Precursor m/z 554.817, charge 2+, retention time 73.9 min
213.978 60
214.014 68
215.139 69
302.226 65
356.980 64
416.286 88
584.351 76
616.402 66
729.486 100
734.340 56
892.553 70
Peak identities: 416.286 -> y4; 616.402 -> y5 +K[+72.0211]; 729.486 -> y6 +L; 892.553 -> y7 +Y
Likeliest peptide: DTYLK[+72.0211]GLVK
Certainty: 90%
Other candidates: nothing close
Modifications: lactylation on K5; Monoisotopic mass: 1107.6176 Da; Explained intensity: 41%; Protein match: Extended synaptotagmin-2 (ESYT2, A0FGR8); Residues: 401-409; Measured neutral mass: 1107.619 Da; Residues the ladder does not order: D1-T2, G6-K9

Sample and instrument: Source species: Homo sapiens. The sample: strain: HepG2; material: cells; health: hepatoblastoma; genotype: SIRT1 knockout; extract: lysine lactylation peptide enrichment (pan anti-Kla). Protease used: trypsin. Acquisition: HCD on Q Exactive HF.